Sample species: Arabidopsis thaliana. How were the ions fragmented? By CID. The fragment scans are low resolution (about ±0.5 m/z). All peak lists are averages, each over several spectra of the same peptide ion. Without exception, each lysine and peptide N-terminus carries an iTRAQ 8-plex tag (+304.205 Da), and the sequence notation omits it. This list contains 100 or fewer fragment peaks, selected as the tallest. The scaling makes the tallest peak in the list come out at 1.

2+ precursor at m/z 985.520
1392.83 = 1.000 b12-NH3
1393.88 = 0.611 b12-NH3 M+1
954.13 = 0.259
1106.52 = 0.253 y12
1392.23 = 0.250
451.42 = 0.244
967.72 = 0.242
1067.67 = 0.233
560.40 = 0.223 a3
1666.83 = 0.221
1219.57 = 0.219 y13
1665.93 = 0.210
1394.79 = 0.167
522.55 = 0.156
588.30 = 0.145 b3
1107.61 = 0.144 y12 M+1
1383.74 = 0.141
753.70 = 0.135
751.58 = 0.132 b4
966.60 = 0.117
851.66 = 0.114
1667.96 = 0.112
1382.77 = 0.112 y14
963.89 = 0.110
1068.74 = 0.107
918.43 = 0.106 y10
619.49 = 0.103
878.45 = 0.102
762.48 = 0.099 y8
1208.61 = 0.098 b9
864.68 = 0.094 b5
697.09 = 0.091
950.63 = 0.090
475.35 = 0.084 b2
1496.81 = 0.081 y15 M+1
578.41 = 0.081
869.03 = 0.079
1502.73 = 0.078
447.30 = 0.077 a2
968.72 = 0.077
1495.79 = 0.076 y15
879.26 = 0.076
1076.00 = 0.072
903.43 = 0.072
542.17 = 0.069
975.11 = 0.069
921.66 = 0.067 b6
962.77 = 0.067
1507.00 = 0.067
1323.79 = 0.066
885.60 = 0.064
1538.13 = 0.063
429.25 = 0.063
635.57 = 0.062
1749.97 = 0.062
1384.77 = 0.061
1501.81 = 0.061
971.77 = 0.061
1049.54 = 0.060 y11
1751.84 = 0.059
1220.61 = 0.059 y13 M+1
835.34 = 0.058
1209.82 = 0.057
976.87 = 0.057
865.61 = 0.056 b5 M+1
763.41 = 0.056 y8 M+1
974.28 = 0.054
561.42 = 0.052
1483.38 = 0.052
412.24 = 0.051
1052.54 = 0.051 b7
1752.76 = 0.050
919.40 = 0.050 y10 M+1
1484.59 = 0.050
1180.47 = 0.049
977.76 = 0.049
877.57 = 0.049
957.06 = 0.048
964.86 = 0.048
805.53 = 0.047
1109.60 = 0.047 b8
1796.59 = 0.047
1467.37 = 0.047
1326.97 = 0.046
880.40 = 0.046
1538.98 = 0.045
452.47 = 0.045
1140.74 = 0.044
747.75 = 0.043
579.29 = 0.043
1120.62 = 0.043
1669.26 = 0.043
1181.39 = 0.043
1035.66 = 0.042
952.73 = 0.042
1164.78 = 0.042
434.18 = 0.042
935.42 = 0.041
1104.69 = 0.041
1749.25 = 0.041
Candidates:
1) GLLYLGMGVSGGEEGAR, firm
PTMs: only the fixed ones
Theoretical neutral mass: 1969.0246 Da
Share of listed intensity explained: 39%
Bond coverage: 8 of 16
Order not fixed by the main ion series: G1-L2, S10-R17